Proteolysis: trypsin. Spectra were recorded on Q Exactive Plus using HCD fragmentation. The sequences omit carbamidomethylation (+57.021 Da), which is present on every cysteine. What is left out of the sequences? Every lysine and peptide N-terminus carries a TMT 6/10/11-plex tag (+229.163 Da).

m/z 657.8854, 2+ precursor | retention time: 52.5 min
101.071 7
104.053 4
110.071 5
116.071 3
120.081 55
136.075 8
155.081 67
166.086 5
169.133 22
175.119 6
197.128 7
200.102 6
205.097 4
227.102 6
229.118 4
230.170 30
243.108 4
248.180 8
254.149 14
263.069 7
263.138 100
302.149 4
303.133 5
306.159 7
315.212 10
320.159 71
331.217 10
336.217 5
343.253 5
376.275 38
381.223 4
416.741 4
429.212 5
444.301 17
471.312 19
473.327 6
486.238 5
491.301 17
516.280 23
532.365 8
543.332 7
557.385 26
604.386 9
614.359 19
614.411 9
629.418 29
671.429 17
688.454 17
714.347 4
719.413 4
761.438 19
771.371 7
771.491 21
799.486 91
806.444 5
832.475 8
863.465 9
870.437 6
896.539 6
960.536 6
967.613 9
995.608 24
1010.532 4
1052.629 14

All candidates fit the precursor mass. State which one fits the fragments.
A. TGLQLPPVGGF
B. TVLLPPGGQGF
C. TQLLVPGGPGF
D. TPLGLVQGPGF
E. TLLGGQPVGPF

Answer: E

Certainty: 99%
Peaks accounted for:
mz,ion
101.071,immonium Q
120.081,immonium F
155.081,int. GP
166.086,y1
169.133,int. PV-28
197.128,int. PV
230.170,tag ion
243.108,int. GGQ
254.149,int. PVG
263.138,y2
302.149,y3-18
320.159,y3
331.217,b1
444.301,b2
516.280,y5
557.385,b3
614.411,b4
671.429,b5
771.491,a6
799.486,b6
896.539,b7
967.613,a8
995.608,b8
1052.629,b9